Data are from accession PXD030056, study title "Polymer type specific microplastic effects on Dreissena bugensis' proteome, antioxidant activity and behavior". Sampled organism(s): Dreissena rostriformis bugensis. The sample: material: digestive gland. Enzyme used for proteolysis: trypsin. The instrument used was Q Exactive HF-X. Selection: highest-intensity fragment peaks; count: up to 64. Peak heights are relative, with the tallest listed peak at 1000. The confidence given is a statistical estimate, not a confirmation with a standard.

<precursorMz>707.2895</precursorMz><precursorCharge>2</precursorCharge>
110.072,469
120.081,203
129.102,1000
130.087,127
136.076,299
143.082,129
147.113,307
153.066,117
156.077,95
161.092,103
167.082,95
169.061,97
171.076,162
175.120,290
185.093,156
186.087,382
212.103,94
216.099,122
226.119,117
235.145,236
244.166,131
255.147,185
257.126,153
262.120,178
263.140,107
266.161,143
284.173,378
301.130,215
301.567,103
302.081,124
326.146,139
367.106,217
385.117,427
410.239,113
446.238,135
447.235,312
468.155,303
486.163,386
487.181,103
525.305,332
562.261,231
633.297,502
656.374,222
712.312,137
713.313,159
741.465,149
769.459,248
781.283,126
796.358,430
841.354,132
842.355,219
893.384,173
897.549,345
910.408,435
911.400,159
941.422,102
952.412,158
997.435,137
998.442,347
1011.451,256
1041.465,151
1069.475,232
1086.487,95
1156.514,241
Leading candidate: C(+39.99)ASTTNYADYHK
Estimated confidence: moderate
Also possible: none found
Measured neutral mass: 1412.564 Da
Ion assignments: y1-H2O = 129.102, y5 = 633.297, imm. H = 110.072, y7 = 910.408, y6 = 796.358, b4-H2O = 385.117, b5-H2O = 486.163, y2 = 284.173, y3 = 447.235, y1 = 147.113, imm. Y = 136.076, y8 = 1011.451, y4 = 562.261, y7-NH3 = 893.384, y2-H2O = 266.161, y1-NH3 = 130.087, b7 = 781.283, b3 = 302.081